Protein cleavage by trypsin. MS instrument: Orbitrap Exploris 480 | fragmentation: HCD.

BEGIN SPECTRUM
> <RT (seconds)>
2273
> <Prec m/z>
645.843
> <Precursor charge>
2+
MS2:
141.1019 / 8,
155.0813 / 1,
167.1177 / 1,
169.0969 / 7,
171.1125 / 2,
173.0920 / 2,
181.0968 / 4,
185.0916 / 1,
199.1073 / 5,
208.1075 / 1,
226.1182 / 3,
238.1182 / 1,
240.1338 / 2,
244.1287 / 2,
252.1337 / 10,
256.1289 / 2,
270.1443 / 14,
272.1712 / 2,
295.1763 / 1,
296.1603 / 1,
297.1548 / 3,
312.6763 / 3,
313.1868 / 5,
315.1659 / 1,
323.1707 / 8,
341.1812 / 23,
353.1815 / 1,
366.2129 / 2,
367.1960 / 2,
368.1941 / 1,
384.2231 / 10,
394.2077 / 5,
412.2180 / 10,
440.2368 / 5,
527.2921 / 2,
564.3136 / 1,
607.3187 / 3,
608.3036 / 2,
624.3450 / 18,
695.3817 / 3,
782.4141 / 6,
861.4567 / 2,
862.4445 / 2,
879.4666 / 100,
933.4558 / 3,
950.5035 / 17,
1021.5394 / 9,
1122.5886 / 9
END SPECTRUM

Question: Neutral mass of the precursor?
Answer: 1289.671 Da, the result of (m/z minus 1.00728) times 2.

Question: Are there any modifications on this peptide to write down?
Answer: No modifications to list.

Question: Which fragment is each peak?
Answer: 141.1019 a2; 155.0813 int(TA-18); 169.0969 b2; 171.1125 int(PT-28); 173.0920 int(TA); 181.0968 int(PT-18); 185.0916 int(PS); 199.1073 int(PT); 226.1182 int(TAA-18); 238.1182 int(APS-18); 240.1338 int(AAP); 244.1287 int(TAA); 252.1337 b3-18; 256.1289 int(APS); 270.1443 b3; 272.1712 y2; 313.1868 a4; 323.1707 b4-18; 341.1812 b4; 353.1815 int(PSAP); 384.2231 a5; 394.2077 b5-18; 412.2180 b5; 440.2368 y9^2; 527.2921 y5; 607.3187 y6-17; 624.3450 y6; 695.3817 y7; 782.4141 y8; 862.4445 y9-17; 879.4666 y9; 950.5035 y10; 1021.5394 y11; 1122.5886 y12

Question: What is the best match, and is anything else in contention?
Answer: APTAAPSAPPSAPR
Probability: 99%

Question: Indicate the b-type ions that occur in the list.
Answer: b2, b3, b4 and b5.

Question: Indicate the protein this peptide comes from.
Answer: C-CAP/cofactor C-like domain-containing protein (AXG93_613s1030, A0A176VNS2), residues 251 to 264.